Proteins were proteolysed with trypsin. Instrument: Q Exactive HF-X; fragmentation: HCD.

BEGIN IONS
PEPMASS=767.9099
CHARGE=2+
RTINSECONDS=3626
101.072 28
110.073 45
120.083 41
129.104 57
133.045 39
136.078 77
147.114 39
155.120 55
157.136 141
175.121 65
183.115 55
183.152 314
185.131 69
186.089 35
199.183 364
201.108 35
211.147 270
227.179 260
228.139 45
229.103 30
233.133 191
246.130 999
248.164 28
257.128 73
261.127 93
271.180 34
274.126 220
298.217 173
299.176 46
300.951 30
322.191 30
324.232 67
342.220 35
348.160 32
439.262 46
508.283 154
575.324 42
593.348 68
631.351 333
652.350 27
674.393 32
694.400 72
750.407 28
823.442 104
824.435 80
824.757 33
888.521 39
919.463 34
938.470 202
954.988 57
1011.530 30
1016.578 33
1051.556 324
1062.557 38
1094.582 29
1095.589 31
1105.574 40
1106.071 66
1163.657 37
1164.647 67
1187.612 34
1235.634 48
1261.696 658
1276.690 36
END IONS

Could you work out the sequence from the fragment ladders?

The uncharged mass of the precursor at m/z 767.9099 (2+) is 1533.805 Da.

With water plus a proton (19.018) as the starting point, the y ladder from the C-terminus reads:
y1 175.121: +156.103 = R
y2 322.191: +147.070 = F
y? 593.348: +271.157 = a stretch of undetermined residues
y? 694.400: +101.052 = T
y? 823.442: +129.042 = E
y? 938.470: +115.028 = D
y? 1051.556: +113.086 = L/I
y? 1164.647: +113.091 = L/I
y? 1261.696: +97.049 = P
From the last y ion to the whole peptide (MH+): 273.12 = possibly C(+57.02) + L/I, or S + W

Putting the steps together: (273.12 Da)PLLDET(271.157 Da)FR. This is not a full sequence. L = Leu or Ile.

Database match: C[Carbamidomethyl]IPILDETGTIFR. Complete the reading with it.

273.12 = C[Carbamidomethyl]I (calculated 273.115)
271.157 = GTI (calculated 271.153)
Its calculated mass is 1533.786 Da, and the precursor gives 1533.805.

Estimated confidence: 0.99
Fragment matches:
- y1, 175.121
- y2, 322.191
- y5, 593.348
- y6, 694.400
- y7, 823.442
- y8, 938.470
- y9, 1051.556
- y10, 1164.647
- y11, 1261.696
- y11^2, 631.351
- b2, 274.126
- a1, 133.045
- a2, 246.130
- int. IP-CO, 183.152
- int. IL-CO, 199.183
- int. IP, 211.147
- int. IL, 227.179
- int. IPI, 324.232
- int. PILD, 439.262
- imm(F), 120.083